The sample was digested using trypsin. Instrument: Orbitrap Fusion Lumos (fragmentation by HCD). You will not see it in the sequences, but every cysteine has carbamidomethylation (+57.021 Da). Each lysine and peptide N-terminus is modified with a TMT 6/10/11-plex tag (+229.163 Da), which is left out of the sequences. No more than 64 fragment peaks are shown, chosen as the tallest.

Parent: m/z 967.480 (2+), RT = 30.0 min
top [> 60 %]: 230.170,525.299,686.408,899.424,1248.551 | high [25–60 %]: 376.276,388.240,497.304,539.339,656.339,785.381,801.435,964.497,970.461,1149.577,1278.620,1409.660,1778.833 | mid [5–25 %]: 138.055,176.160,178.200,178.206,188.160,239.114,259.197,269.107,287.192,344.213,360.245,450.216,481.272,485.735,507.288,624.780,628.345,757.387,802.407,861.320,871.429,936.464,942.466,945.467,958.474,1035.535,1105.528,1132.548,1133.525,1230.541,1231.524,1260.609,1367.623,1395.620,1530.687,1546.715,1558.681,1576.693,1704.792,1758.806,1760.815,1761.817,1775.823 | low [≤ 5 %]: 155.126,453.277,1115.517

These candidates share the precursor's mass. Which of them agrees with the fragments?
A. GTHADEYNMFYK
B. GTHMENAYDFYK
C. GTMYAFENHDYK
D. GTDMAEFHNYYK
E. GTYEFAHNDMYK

GTHMENAYDFYK, candidate B. Counting the matched b and y ions gives 12 for A, 24 for B, 7 for C, 7 for D and 7 for E.

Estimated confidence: very high
Fragment assignments:
| m/z | ion |
|---|---|
| 376.276 | y1+ |
| 539.339 | y2+ |
| 686.408 | y3+ |
| 801.435 | y4+ |
| 964.497 | y5+ |
| 1035.535 | y6+ |
| 1149.577 | y7+ |
| 1278.620 | y8+ |
| 1409.660 | y9+ |
| 1546.715 | y10+ |
| 287.192 | b1+ |
| 388.240 | b2+ |
| 525.299 | b3+ |
| 656.339 | b4+ |
| 785.381 | b5+ |
| 899.424 | b6+ |
| 450.216 | b6++ |
| 970.461 | b7+ |
| 485.735 | b7++ |
| 1133.525 | b8+ |
| 1248.551 | b9+ |
| 624.780 | b9++ |
| 1395.620 | b10+ |
| 1558.681 | b11+ |
| 1132.548 | y7-NH3+ |
| 1260.609 | y8-H2O+ |
| 507.288 | b3-H2O+ |
| 1115.517 | b8-H2O+ |
| 1230.541 | b9-H2O+ |
| 1231.524 | b9-NH3+ |
| 259.197 | a1+ |
| 360.245 | a2+ |
| 497.304 | a3+ |
| 628.345 | a4+ |
| 757.387 | a5+ |
| 871.429 | a6+ |
| 942.466 | a7+ |
| 1105.528 | a8+ |
| 1367.623 | a10+ |
| 1530.687 | a11+ |
| 958.474 | precursor-H2O++ |
| 239.114 | internal-TH |
| 269.107 | internal-HM |
| 230.170 | tag ion |